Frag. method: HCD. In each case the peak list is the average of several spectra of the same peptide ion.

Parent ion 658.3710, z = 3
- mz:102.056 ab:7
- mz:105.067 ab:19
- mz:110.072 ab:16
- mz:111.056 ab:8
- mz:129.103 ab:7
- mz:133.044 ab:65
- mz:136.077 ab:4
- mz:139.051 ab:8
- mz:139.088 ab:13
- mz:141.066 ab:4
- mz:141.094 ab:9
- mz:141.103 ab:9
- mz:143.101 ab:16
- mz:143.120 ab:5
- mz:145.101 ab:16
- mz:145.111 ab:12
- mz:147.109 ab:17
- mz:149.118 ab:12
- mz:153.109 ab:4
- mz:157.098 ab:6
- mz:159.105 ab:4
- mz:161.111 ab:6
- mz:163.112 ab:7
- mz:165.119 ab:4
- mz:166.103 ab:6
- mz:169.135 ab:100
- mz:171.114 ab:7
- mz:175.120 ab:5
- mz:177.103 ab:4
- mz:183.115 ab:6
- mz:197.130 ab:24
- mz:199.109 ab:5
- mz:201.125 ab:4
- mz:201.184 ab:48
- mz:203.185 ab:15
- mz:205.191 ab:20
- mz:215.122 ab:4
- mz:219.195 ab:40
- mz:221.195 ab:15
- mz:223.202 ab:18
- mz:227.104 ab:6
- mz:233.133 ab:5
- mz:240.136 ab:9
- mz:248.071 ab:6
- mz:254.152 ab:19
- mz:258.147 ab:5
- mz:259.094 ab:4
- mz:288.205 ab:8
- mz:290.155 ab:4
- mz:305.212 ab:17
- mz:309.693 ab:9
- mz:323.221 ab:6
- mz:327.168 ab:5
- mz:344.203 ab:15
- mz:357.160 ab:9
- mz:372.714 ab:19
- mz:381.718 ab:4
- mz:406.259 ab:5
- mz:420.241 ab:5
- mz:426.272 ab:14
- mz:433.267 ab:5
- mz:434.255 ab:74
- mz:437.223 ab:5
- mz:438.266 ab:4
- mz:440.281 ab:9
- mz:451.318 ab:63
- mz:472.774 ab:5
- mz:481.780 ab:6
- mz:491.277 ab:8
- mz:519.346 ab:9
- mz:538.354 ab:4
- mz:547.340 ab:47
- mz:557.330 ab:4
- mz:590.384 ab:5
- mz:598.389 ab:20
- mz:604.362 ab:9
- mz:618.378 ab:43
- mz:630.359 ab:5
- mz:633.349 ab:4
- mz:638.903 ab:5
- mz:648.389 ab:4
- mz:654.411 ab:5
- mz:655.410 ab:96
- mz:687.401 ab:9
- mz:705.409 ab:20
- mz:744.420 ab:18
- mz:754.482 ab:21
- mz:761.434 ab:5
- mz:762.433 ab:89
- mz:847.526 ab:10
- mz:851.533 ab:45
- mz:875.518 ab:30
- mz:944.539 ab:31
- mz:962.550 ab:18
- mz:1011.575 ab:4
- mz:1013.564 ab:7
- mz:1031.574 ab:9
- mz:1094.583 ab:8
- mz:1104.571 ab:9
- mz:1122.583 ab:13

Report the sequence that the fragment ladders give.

The precursor at m/z 658.3710 with charge 3+ has a neutral mass of 1972.091 Da.

Stepping through the y ions from the C-terminus, beginning from water plus a proton (19.018):
y1 451.318: +432.300 = K(+304.21)
y2 598.389: +147.071 = F
y3 655.410: +57.021 = G
y4 754.482: +99.072 = V
y5 851.533: +97.051 = P
y(n) 1011.575: +160.042 = a mass that would fit C + G
MH+ - last y ion: 961.52 = an unresolved gap

b ions read from the N-terminal end; the starting point is a proton (1.007):
b1 434.255: +433.248 = E with the terminal +304.21
b2 547.340: +113.085 = L/I
b3 618.378: +71.038 = A
b4 705.409: +87.031 = S
b5 762.433: +57.024 = G
b6 875.518: +113.085 = L/I
b7 962.550: +87.032 = S
b(n) 1122.583: +160.033 = a mass that would fit C + G

Putting the steps together: [+304.2054]-ELASGLS<160.033>PVGFK[+304.2054]. This is not a full sequence. Any L could be I.

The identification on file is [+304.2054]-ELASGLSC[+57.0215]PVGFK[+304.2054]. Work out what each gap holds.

Gap 160.033 -> C[+57.0215] (160.031)
Peptide mass: 1972.091 Da (calculated).

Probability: 99%
Assigned peaks: 169.135 int PV-CO, 655.410 y3, 762.433 b5, 434.255 b1, 133.044 Imm-C(cam), 451.318 y1, 547.340 b2, 851.533 y5, 618.378 b3, 944.539 b7-H2O, 875.518 b6, 197.130 int PV, 754.482 y4, 598.389 y2, 705.409 b4, 254.152 int PVG, 744.420 b5-H2O, 962.550 b7, 305.212 tag ion, 426.272 y5(2+), 1122.583 b8, 847.526 a6, 519.346 a2, 687.401 b4-H2O, 357.160 int C[+57.0215]PV, 240.136 int SGL-H2O, 1104.571 b8-H2O, 1094.583 a8, 102.056 Imm-E, 129.103 int VG-CO, 171.114 int GL, 183.115 int LS-H2O, 248.071 int SC[+57.0215], 157.098 int VG, 761.434 y12-H2O(2+), 406.259 a1, 258.147 int SGL, 590.384 a3, 143.120 int GL-CO, 201.125 int LS, 1011.575 y6